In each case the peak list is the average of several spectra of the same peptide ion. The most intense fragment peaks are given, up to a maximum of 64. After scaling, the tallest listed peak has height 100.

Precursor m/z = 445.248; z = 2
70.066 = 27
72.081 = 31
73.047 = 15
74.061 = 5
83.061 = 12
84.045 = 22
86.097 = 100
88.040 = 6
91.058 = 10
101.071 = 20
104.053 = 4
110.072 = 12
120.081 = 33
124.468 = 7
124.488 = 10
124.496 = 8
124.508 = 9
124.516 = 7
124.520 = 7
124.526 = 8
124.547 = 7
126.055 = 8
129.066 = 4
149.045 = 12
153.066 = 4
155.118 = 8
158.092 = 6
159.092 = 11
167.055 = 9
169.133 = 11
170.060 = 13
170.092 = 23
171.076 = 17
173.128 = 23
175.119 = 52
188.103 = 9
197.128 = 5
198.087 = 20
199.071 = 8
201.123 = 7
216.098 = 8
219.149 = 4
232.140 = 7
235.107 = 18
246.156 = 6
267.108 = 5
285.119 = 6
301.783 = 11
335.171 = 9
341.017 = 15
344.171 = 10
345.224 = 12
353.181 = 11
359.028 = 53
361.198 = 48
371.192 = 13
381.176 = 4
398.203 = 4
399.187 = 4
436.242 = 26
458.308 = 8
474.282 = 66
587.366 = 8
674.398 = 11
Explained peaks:
m/z 84.045: Imm-Q-NH3
m/z 86.097: Imm-L/I
m/z 101.071: a1
m/z 158.092: y1-NH3
m/z 159.092: Imm-W
m/z 173.128: internal SI-CO
m/z 175.119: y1
m/z 188.103: a2
m/z 198.087: b2-H2O
m/z 199.071: b2-NH3
m/z 201.123: internal SI
m/z 216.098: b2
m/z 285.119: b3-H2O
m/z 344.171: y2-NH3
m/z 361.198: y2
m/z 398.203: b4-H2O
m/z 399.187: b4-NH3
m/z 436.242: parent-H2O++
m/z 474.282: y3
m/z 587.366: y4
m/z 674.398: y5
Possible identities:
- QSSILWR 0.99
Monoisotopic mass: 888.4818 Da
Share of listed intensity explained: 48%
From protein: 3-isopropylmalate dehydrogenase (leuB, P30125)
Protein positions: 200-206
Protein's organism: Escherichia coli
Residues whose order the peaks leave open: Q1-S2

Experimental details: The sample under study is from Escherichia coli. These are HCD spectra.